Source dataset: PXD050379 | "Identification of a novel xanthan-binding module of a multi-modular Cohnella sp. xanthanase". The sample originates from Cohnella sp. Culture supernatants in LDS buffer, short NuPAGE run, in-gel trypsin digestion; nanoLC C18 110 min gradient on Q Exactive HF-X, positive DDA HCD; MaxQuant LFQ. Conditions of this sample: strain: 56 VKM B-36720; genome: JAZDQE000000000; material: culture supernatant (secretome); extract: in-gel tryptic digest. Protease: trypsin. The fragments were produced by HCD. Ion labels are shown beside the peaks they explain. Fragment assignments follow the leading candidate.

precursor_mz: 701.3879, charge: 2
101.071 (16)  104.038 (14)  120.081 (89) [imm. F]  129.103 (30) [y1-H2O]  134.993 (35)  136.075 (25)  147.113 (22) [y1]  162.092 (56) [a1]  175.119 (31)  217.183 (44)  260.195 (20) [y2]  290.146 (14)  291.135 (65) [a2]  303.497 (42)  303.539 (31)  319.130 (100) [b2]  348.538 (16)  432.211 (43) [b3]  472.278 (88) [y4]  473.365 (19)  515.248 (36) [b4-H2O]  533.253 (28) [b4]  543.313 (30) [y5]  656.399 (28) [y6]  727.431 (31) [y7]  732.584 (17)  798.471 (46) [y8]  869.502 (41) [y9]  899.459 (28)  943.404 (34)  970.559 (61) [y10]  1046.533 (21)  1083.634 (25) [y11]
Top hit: (+42.01)-FELTAAALAPDIK, probable, 90%
Mods: acetylation on the N-terminus; Explained intensity: 68%; Backbone bonds with an ion: 10 of 12; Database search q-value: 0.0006; From protein: Argininosuccinate synthase (argG, A0ABT6TX54); Order taken from the database: F1-E2, P10-D11